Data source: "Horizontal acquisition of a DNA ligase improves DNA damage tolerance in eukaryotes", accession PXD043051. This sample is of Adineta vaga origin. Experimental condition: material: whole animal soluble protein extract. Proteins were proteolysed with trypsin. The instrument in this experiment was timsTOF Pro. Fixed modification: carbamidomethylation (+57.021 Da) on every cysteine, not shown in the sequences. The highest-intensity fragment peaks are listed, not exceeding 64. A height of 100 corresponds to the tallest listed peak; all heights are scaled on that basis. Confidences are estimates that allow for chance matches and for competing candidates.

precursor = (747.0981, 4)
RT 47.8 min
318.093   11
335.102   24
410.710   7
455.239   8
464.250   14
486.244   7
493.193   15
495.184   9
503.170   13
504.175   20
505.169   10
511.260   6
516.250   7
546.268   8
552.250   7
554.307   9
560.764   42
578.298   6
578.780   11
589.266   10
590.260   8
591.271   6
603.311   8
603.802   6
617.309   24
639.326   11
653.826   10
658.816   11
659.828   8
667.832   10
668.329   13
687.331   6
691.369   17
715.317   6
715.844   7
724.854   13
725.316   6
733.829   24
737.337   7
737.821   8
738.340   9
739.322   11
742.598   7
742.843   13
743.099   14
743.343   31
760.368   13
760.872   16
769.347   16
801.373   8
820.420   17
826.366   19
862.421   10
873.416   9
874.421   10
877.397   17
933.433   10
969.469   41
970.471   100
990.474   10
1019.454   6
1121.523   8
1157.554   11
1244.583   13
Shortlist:
* FGLHVHEQGDLTNACQSTGAHFNPYGK: high, 99%
PTMs: only the fixed ones; Error: +0.3 ppm; Precursor neutral mass: 2984.363 Da; Order taken from the database: F1-H4, G9-D10, C15-S17, G19-A20, H21-F22, P24-K27
Marked peaks: 410.710 (b7²⁺), 455.239 (b4), 464.250 (y4), 546.268 (y10²⁺), 552.250 (b10-NH3²⁺), 554.307 (b5), 560.764 (b10²⁺), 578.298 (y5), 617.309 (b11²⁺), 658.816 (b12-H2O²⁺), 667.832 (b12²⁺), 668.329 (b12²⁺ M+1), 691.369 (b6), 715.844 (b13-H2O²⁺), 724.854 (b13²⁺), 725.316 (y13-NH3²⁺), 733.829 (y13²⁺), 742.598 (prec-H2O⁴⁺), 742.843 (prec-NH3⁴⁺), 743.099 (prec-NH3⁴⁺ M+1), 743.343 (prec-NH3⁴⁺ M+2), 760.368 (b14²⁺), 760.872 (b14²⁺ M+1), 769.347 (y14²⁺), 820.420 (b7), 826.366 (y15²⁺), 862.421 (y7), 933.433 (y17²⁺), 990.474 (y9), 1019.454 (y19²⁺)